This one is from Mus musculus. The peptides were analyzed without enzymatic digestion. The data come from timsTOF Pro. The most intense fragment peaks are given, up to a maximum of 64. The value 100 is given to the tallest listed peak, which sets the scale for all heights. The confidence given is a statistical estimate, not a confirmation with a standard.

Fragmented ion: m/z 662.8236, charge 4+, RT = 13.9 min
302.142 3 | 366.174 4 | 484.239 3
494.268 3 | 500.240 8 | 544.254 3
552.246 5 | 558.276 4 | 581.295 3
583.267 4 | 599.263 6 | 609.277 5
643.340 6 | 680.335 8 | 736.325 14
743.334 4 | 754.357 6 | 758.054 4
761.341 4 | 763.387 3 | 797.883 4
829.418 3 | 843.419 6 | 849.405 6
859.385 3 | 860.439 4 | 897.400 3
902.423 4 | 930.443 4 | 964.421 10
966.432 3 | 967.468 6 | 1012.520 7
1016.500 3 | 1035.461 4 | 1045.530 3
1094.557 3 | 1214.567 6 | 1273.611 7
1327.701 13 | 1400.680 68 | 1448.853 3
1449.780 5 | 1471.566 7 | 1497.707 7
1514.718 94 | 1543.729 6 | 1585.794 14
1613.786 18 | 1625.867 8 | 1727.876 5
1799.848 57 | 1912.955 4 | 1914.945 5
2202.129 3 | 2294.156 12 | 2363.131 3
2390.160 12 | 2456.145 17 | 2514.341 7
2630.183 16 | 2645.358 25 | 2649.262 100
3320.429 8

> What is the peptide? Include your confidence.
VREDGWIRVSSDNVADLHDKYSS - 99%

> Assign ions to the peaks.
1514.718 is b13 | 1400.680 is b12 | 1799.848 is b16 | 1613.786 is b14 | 2456.145 is b21 | 736.325 is y6 | 1585.794 is a14 | 964.421 is y8 | 500.240 is b4 | 1012.520 is b8 | 1497.707 is b13-NH3 | 599.263 is y5 | 849.405 is y7 | 643.340 is b11 2+ | 743.334 is b6 | 1912.955 is b17 | 1035.461 is y9 | 366.174 is DLH internal | 494.268 is LHDK internal | 484.239 is y4 | 1094.557 is b9-NH3 | 1016.500 is b18-H2O 2+

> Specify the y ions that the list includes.
y4, y5, y6, y7, y8 and y9.

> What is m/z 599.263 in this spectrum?
The ion observed at m/z 599.263 is y5. It represents the last 5 residues (DKYSS), charge 1+.

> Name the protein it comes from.
Proteasome subunit beta type-5 (Psmb5, O55234), residues 238 to 260.

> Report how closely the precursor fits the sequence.
Taking 662.8229 as the calculated m/z, the error equals +1.0 ppm.